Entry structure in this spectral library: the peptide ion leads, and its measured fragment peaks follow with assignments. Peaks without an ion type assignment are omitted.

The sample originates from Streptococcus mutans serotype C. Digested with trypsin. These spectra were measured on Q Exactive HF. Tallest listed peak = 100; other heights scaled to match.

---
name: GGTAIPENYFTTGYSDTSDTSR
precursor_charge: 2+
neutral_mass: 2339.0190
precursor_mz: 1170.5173
MZ: [1940.816, 1923.786, 1922.768, 1714.692, 1600.655, 1437.600, 1290.546, 1189.489, 1088.449, 1031.415, 970.910, 868.367, 666.302, 363.200, 341.146, 287.134, 269.124, 227.104, 216.097, 198.087]
y: [100, 8, 5, 6, 7, 21, 27, 14, 20, 5, 5, 13, 26, 7, 15, 40, 48, 5, 8, 18]
annotation: ["y17", "y17-17", "y17-18", "y15", "y14", "y13", "y12", "y11", "y10", "y9", "y17^2", "y8", "y6", "y3", "internal-PEN", "b4", "b4-18", "internal-PE", "b3", "b3-18"]
Est. probability: 0.99

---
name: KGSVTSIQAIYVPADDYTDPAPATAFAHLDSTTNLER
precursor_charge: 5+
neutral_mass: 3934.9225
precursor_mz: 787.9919
MZ: [1403.696, 1256.620, 1247.691, 1185.584, 1148.629, 1048.524, 985.567, 956.483, 935.441, 907.953, 823.910, 820.415, 801.444, 737.867, 673.385, 663.261, 632.335, 593.298, 581.961, 574.818, 531.282, 493.288, 436.745, 401.226, 399.150, 357.177, 284.123, 270.145]
y: [32, 42, 72, 56, 66, 54, 100, 98, 62, 13, 21, 41, 29, 15, 27, 15, 12, 13, 27, 12, 11, 14, 37, 15, 75, 11, 40, 13]
annotation: ["y12", "y11", "b12", "y10", "b11", "y9", "b10", "y18^2", "y8", "y17^2", "y15^2", "y7", "b8", "y13^2", "b7", "internal-PADDYT", "y5", "y10^2", "y16^3", "b11^2", "y4", "b10^2", "b9^2", "b8^2", "internal-PADD", "internal-NLE", "internal-PAD", "internal-PAT"]
Est. probability: 0.99

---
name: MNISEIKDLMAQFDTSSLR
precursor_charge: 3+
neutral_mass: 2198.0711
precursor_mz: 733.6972
MZ: [1155.546, 1024.507, 953.460, 936.439, 931.449, 825.409, 688.341, 678.342, 563.314, 462.264, 375.239, 246.090, 229.065, 217.082, 201.124, 175.119]
y: [25, 49, 39, 12, 13, 75, 15, 70, 62, 17, 8, 100, 11, 11, 12, 31]
annotation: ["y10", "y9", "y8", "y8-17", "b8", "y7", "b6", "y6", "y5", "y4", "y3", "b2", "b2-17", "internal-SE", "internal-IS", "y1"]
Est. probability: 0.99